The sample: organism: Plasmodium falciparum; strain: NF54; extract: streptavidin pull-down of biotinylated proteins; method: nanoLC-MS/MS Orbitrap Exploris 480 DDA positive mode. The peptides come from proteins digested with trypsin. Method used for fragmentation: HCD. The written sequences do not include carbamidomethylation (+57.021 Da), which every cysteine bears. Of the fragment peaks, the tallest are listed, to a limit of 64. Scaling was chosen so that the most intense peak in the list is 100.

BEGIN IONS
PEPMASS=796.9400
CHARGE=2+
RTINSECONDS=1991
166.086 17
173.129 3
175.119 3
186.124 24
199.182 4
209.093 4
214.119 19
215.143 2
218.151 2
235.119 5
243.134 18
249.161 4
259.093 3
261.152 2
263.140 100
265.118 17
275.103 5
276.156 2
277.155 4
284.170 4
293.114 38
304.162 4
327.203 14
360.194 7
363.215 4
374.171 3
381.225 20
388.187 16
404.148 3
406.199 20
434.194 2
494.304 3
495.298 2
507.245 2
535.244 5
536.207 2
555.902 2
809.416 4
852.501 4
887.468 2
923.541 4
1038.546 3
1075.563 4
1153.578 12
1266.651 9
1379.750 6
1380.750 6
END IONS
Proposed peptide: NVLLDDASSALLPHK [0.99]
PTMs: none
Elemental formula: C70H117N19O23
Calculated mass: 1591.8570 Da
Precursor mass error: +5.3 ppm
Intensity explained: 30%
Bond coverage: 9 of 14
Observed mass: 1591.865 Da
Order taken from the database: N1-V2, S8-L11, H14-K15
Fragment assignments:
186.124 → a2
214.119 → b2
284.170 → y2
327.203 → b3
363.215 → y3-H2O
381.225 → y3
494.304 → y4
852.501 → y8
923.541 → y9
1038.546 → y10
1153.578 → y11
1266.651 → y12
1379.750 → y13
1380.750 → y13 M+1